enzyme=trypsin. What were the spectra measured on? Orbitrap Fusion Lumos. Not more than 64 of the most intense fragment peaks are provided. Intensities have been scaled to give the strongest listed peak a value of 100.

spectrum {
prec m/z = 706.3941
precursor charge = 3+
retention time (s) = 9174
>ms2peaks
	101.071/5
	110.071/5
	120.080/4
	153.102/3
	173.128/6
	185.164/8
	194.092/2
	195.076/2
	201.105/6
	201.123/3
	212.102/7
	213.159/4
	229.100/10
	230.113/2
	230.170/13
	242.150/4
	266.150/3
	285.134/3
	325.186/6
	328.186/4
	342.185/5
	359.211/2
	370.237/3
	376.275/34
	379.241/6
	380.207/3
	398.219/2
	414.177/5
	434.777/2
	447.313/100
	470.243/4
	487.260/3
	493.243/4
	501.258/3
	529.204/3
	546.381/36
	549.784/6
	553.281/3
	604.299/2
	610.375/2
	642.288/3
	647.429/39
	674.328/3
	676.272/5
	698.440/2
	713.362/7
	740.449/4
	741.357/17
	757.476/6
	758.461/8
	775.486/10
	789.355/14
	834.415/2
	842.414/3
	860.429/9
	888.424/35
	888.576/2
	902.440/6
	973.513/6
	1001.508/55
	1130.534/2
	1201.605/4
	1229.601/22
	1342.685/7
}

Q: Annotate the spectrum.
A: immonium Q at 101.071, immonium H at 110.071, immonium F at 120.080, internal TV-CO at 173.128, a2 at 185.164, internal PM-CO at 201.105, internal TV at 201.123, internal QT-H2O at 212.102, b2 at 213.159, internal PM at 229.100, internal QT at 230.113, cleaved tag at 230.170, internal LQ at 242.150, internal HF at 285.134, b3 at 328.186, internal LPM at 342.185, y1 at 376.275, y5-H2O++ at 379.241, internal HFL at 398.219, internal FEH at 414.177, y2 at 447.313, internal PMLQ at 470.243, b8++ at 501.258, internal DFEH at 529.204, y3 at 546.381, b9++ at 549.784, b5 at 604.299, y4 at 647.429, a6 at 713.362, b6 at 741.357, y5-H2O at 757.476, y5-NH3 at 758.461, y5 at 775.486, a7 at 860.429, b7 at 888.424, y6 at 888.576, a8 at 973.513, b8 at 1001.508, a10 at 1201.605, b10 at 1229.601, b11 at 1342.685

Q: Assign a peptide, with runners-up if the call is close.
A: VLDFEHFLPMLQTVAK(tmt)
Confidence in the match: confident, 99%

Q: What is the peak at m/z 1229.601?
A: At m/z 1229.601 the ion is b10, which denotes the first 10 residues (VLDFEHFLPM), charge 1+.

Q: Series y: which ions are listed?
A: y1, y2, y3, y4, y5 and y6.